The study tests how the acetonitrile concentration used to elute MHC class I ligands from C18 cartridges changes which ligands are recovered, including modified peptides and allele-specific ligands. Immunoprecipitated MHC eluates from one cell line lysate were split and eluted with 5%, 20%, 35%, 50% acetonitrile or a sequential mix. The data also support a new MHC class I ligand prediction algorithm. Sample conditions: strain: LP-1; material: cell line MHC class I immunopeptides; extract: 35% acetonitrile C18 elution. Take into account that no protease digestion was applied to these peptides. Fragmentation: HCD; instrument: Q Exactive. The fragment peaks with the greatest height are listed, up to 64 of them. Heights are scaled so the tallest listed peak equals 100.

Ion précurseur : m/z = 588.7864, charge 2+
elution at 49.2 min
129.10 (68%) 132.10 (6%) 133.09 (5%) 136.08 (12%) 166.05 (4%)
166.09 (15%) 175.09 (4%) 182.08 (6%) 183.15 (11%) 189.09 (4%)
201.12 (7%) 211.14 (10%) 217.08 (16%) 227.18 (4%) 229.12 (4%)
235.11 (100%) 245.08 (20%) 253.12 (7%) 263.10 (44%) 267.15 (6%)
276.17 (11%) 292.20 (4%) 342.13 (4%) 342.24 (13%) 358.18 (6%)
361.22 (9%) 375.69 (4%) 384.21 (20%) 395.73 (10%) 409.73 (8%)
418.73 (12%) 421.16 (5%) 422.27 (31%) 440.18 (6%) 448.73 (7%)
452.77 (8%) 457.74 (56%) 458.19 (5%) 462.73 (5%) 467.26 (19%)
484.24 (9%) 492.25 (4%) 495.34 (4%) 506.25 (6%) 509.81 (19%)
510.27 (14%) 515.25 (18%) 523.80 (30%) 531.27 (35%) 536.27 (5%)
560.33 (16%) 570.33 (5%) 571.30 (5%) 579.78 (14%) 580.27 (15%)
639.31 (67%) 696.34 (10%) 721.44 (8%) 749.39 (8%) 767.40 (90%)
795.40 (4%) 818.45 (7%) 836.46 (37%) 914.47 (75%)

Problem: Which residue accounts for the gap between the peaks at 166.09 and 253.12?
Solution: With a residue mass of 87.03, serine (S) matches the gap of 87.03.

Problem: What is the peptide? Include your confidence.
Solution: DFFKERTSF
Posterior probability: 0.99
Alternative assignments: none in contention

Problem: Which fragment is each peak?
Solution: 166.09 [y1 +F], 253.12 [y2 +S], 510.27 [y4 +RT], 639.31 [y5 +E], 767.40 [y6 +K], 384.21 [y6(2+)], 914.47 [y7 +F], 457.74 [y7(2+)], 531.27 [y8(2+) +F], 263.10 [b2 +DF], 462.73 [b7(2+)], 506.25 [b8(2+) +S], 749.39 [y6-H2O], 375.69 [y6-NH3(2+)], 448.73 [y7-H2O(2+)], 235.11 [a2], 579.78 [precursor-H2O(2+)], 580.27 [precursor-NH3(2+)], 189.09 [internal TS], 276.17 [internal FK]
Looks chimeric with: RPKLPEDPLL, 2+, precursor 589.35. Ions: 132.10 [y1], 342.24 [y3], 495.34 [b4], 721.44 [b6], 836.46 [b7]